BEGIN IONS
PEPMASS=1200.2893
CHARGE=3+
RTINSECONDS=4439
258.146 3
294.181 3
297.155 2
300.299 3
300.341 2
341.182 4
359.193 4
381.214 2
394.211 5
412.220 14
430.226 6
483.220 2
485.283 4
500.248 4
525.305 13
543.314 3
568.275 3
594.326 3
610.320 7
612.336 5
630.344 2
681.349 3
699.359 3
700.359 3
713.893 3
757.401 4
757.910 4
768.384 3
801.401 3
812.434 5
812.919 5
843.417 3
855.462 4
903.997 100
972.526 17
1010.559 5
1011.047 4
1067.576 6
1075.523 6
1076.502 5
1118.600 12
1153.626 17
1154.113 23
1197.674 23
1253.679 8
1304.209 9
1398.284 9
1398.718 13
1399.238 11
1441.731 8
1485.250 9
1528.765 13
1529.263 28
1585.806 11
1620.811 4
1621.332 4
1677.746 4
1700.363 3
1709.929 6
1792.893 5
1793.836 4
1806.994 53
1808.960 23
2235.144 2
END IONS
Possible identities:
#1 TVGTALSSSGMTSIATNNVPPVSSAAPKPTSWAAIAR: secure
Modifications: none
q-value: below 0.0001
Organism: Mus musculus
Neutral mass: 3597.846 Da
Peaks accounted for:
* 258.146 = b3
* 294.181 = int(VPP)
* 341.182 = b4-H2O
* 359.193 = b4
* 381.214 = int(PPVS)
* 412.220 = b5-H2O
* 430.226 = b5
* 525.305 = b6-H2O
* 543.314 = b6
* 612.336 = b7-H2O
* 630.344 = b7
* 699.359 = b8-H2O
* 713.893 = y14(2+)
* 757.401 = y15(2+)
* 757.910 = y15(2+)+i
* 843.417 = b10-H2O
* 855.462 = y17(2+)
* 903.997 = y18(2+)
* 972.526 = y9
* 1010.559 = y20(2+)
* 1067.576 = y21(2+)
* 1075.523 = b12-H2O
* 1153.626 = y23(2+)
* 1197.674 = y11
* 1253.679 = y25(2+)
* 1304.209 = y26(2+)
* 1441.731 = y29(2+)
* 1485.250 = y30(2+)
* 1528.765 = y31(2+)
* 1529.263 = y31(2+)+i
* 1620.811 = b34(2+)
* 1709.929 = y17
* 1792.893 = b19
* 1806.994 = y18
* 2235.144 = y22

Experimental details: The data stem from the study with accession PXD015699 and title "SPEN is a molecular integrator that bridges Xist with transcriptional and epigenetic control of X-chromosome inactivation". The sample comes from Mus musculus. Conditions of this sample: material: nuclear extract; extract: GFP-trap immunoprecipitate. For digestion, trypsin was used. The mass spectrometer used was Q Exactive HF-X, with HCD as the fragmentation method.